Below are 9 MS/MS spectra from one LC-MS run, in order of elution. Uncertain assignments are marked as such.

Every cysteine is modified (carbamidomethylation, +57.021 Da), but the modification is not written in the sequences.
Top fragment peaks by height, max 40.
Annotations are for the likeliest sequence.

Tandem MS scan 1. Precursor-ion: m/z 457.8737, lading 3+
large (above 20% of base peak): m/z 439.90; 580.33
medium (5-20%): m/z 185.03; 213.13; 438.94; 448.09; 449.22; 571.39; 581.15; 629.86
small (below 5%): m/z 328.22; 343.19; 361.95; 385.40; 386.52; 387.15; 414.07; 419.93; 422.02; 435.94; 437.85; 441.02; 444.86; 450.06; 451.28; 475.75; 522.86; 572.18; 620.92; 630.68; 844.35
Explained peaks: {"522.86": "y9++", "580.33": "y10++", "629.86": "y11++", "213.13": "b2", "571.39": "y10-H2O++", "185.03": "a2"}
Likeliest peptide: IVDCDHNGSQAR, 0.90

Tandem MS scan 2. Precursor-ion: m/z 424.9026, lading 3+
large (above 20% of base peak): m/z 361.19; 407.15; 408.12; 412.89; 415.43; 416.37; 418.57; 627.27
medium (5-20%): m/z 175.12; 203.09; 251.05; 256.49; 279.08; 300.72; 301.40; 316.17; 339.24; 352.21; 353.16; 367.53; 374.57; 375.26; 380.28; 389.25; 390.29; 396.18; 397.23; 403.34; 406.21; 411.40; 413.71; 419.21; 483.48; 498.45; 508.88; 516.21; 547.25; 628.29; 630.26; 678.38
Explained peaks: {"627.27": "y5", "508.88": "y8++", "380.28": "y3-NH3", "516.21": "b4-NH3"}
Likeliest peptide: QKYLIDDHLK, 0.75

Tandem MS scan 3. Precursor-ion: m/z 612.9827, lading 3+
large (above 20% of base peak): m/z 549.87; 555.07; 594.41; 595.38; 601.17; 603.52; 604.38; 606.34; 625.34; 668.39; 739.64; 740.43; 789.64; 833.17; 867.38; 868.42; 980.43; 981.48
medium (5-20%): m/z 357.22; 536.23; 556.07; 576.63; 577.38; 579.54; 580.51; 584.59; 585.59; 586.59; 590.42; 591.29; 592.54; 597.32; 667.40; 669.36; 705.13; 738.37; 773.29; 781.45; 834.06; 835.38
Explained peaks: {"536.23": "y4", "835.38": "y7", "739.64": "y13++", "789.64": "y14++", "833.17": "y15++", "594.41": "b12++", "781.45": "b15++", "625.34": "b7-H2O"}
Likeliest peptide: ATSVGVKETEANNFLEK, 0.85

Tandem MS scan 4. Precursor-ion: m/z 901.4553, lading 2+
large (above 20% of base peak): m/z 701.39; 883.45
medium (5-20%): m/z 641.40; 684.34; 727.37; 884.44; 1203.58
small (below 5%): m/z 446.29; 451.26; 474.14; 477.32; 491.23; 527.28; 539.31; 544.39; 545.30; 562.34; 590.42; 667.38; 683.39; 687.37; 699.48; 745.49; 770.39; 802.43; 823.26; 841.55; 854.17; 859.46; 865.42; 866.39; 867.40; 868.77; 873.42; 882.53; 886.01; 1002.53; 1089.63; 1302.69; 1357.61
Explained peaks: {"590.42": "y7", "474.14": "b5", "545.30": "b6", "841.55": "y11-NH3", "527.28": "b6-H2O"}
Likeliest peptide: SVSSLAAAGAEGGGPSGGGKGK, 0.60

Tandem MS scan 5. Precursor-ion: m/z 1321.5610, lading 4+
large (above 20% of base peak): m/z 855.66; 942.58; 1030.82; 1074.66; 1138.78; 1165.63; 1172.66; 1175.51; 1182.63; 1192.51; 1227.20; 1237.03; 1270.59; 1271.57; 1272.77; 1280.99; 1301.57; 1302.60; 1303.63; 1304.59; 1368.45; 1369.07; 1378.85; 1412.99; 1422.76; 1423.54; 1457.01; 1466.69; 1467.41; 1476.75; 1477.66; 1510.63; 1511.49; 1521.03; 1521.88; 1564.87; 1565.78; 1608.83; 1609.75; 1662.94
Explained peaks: none
Likeliest peptide: no reliable match

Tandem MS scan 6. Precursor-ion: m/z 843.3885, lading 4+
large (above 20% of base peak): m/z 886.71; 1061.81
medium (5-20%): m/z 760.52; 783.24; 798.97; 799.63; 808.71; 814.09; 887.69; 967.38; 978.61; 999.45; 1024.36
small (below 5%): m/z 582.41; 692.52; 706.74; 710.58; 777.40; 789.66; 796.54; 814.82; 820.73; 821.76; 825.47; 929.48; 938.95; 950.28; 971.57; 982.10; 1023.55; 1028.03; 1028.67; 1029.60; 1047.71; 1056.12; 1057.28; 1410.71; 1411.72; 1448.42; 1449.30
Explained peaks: none
Likeliest peptide: unidentified

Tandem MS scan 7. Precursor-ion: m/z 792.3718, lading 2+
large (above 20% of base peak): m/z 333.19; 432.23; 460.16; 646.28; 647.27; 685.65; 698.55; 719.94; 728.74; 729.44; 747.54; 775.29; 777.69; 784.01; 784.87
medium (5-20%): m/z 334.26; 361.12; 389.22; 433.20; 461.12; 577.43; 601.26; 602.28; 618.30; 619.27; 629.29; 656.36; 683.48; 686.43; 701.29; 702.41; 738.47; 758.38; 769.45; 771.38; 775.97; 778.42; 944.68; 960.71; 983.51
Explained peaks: none
Likeliest peptide: not identified

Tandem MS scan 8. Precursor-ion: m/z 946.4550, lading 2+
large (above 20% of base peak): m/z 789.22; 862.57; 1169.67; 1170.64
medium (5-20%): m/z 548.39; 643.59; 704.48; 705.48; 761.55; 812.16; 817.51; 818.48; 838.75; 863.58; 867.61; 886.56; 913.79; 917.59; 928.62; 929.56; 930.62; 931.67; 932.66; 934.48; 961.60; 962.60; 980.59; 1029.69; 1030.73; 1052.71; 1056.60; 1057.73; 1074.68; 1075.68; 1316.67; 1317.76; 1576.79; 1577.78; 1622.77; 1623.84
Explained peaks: {"643.59": "y5", "886.56": "y7", "1169.67": "y9", "1316.67": "y10", "1576.79": "y12", "789.22": "y12++", "838.75": "y13++", "705.48": "b6-H2O", "548.39": "a5", "1170.64": "y9 M+1", "1317.76": "y10 M+1", "1577.78": "y12 M+1"}
Likeliest peptide: ESVPYFPWNEPWNKV, 0.80

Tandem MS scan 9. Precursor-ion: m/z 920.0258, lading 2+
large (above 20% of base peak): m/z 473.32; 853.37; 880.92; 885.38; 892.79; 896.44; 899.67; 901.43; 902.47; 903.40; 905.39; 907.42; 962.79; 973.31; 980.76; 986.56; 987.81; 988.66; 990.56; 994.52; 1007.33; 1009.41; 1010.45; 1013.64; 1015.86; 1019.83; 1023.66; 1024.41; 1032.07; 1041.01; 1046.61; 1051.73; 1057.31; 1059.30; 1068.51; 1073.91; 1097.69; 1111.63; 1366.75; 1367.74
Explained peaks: none
Likeliest peptide: no reliable match

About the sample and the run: Biological source: Chlamydomonas reinhardtii. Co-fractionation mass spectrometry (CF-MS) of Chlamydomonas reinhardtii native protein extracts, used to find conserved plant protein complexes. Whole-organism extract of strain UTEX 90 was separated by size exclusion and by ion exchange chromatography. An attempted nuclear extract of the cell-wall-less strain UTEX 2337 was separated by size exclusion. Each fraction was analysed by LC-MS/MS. Conditions of this sample: run type: fraction series; material: whole cells; fraction: 50. The proteins were cleaved with trypsin. Fragmentation technique: CID. Fragment tolerance: 0.5 m/z.